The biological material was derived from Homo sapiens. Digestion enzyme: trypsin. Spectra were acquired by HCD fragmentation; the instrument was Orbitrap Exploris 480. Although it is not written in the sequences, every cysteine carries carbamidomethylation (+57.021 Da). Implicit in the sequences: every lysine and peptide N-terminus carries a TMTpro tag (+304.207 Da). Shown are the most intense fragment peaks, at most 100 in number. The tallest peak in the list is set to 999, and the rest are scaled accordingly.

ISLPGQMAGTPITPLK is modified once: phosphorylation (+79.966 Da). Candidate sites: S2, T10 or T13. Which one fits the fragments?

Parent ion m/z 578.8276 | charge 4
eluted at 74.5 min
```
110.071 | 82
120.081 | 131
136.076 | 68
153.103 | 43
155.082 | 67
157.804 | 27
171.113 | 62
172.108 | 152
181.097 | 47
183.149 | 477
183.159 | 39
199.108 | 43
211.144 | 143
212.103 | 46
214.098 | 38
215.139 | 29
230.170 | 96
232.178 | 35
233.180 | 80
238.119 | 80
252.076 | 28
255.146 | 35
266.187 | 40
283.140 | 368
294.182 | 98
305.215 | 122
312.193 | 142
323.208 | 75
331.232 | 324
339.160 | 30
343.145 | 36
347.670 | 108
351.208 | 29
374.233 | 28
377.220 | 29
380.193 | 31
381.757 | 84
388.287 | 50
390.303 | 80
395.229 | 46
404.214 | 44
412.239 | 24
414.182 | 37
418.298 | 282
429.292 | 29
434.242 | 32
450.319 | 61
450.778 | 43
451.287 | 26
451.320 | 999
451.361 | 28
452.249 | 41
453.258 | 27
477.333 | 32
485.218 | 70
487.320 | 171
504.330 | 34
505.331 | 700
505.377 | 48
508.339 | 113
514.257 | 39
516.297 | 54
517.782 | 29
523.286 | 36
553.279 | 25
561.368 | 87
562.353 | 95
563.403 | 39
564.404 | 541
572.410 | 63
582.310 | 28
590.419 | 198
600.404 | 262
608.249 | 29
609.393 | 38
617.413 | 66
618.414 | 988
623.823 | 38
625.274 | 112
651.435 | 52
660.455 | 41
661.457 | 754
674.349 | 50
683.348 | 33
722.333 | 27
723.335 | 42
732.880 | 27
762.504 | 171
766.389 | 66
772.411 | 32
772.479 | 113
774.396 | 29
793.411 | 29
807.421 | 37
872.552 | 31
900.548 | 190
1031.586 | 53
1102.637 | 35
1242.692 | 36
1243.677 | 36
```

Localization to T10 is in line with y4++ at 381.757 and y4 at 762.504; localization to T13 is not. Supporting ion data: b2 at 505.331, b3 at 618.414 and b6 at 900.548. Fit: T10, not S2. Localized to T10: ISLPGQMAGT(+79.97)PITPLK.

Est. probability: 99%
Fragment matches:
| m/z | ion |
|---|---|
| 451.32 | y1 |
| 564.40 | y2 |
| 661.46 | y3 |
| 331.23 | y3++ |
| 762.50 | y4 |
| 381.76 | y4++ |
| 418.30 | b1 |
| 505.33 | b2 |
| 618.41 | b3 |
| 900.55 | b6 |
| 1031.59 | b7 |
| 429.29 | y5-H2O++ |
| 487.32 | b2-H2O |
| 600.40 | b3-H2O |
| 1242.69 | b10-H3PO4 |
| 390.30 | a1 |
| 477.33 | a2 |
| 590.42 | a3 |
| 872.55 | a6 |
| 155.08 | internal-PG |
| 171.11 | internal-TP-CO |
| 181.10 | internal-TP-H2O |
| 183.15 | internal-LP-CO |
| 199.11 | internal-TP |
| 211.14 | internal-LP |
| 215.14 | internal-IT |
| 283.14 | internal-PGQ |
| 294.18 | internal-PIT-H2O |
| 312.19 | internal-PIT |
| 414.18 | internal-PGQM |
| 485.22 | internal-PGQMA |
| 305.22 | whole tag |